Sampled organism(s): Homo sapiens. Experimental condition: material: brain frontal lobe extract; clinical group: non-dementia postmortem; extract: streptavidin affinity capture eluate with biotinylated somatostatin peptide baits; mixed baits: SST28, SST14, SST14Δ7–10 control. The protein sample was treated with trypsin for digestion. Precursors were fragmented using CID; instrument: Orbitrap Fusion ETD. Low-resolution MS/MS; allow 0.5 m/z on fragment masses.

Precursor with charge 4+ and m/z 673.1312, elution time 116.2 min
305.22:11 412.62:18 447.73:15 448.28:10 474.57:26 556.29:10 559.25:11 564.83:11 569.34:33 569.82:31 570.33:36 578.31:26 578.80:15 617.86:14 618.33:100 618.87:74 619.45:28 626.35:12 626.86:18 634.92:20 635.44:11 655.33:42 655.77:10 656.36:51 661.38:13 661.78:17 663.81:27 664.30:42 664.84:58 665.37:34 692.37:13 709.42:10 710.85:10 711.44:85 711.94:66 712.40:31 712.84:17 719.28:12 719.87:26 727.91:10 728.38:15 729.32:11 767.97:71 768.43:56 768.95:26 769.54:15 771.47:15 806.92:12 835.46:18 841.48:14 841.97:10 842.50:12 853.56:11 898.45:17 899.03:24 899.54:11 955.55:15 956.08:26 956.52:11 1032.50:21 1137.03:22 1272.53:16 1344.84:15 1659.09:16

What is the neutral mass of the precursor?
Using (m/z − 1.00728) × 4, the mass is 2688.496 Da.

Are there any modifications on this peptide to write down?
Yes, it carries an iTRAQ 8-plex tag on K2 and an iTRAQ 8-plex tag on K12.

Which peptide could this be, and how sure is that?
{"FK[+304.2054]EANNFLWPFK[+304.2054]LSSPR": "99%"}

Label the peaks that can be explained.
b5 2+ = 447.73, y5 = 559.25, y7 2+ = 570.33, b7 2+ = 578.31, y8 2+ = 618.33, b8 2+ = 634.92, y14 3+ = 661.38, b3-NH3 = 692.37, b3 = 709.42, y9 2+ = 711.44, b9 2+ = 728.38, y10 2+ = 767.97, b15 3+ = 806.92, y12 2+ = 898.45, y13 2+ = 955.55

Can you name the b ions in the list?
b3, b5, b7, b8, b9 and b15.